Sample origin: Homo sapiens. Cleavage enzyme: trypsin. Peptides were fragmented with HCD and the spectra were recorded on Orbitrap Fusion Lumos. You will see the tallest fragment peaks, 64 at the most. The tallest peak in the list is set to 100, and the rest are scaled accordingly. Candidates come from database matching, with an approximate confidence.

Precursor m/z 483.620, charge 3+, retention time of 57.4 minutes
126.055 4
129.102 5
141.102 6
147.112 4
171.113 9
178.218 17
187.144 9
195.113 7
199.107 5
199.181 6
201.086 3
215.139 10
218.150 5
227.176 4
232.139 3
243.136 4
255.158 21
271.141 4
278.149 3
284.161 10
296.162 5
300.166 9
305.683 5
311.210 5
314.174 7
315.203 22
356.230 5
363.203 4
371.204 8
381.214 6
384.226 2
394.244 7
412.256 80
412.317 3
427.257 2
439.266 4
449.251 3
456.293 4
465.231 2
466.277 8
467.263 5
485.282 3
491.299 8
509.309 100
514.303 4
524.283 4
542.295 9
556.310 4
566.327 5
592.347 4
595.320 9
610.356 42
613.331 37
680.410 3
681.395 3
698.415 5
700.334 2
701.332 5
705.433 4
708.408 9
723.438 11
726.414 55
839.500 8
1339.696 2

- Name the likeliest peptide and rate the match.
  GK(+114.04)LEAIITPPPAK (99%)

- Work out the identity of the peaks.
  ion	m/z
y5	509.31
y4	412.26
b6	726.41
y6	610.36
b5	613.33
y3	315.20
y5++	255.16
y7	723.44
IT internal	215.14
IT-CO internal	187.14
b2	300.17
b5-H2O	595.32
b4	542.30
TP-CO internal	171.11
b6-H2O	708.41
b7	839.50
LEA internal	314.17
y4-H2O	394.24
PP internal	195.11
II-CO internal	199.18
TP internal	199.11
y6++	305.68
a6	698.42
y1-H2O	129.10
K(+114.04)L internal	356.23
TPP internal	296.16
y2	218.15
PPPA internal	363.20
y6-H2O	592.35
y1	147.11
II internal	227.18
LE internal	243.14
K(+114.04)LEA internal	556.31
b4-H2O	524.28
y7-H2O	705.43
TPP-H2O internal	278.15
EA internal	201.09
LEAI internal	427.26

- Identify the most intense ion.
  It is y5 at m/z 509.309: the last 5 residues (PPPAK), charge 1+.

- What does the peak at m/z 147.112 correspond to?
  The ion at m/z 147.112 is y1, corresponding to the last residue (K), charge 1+.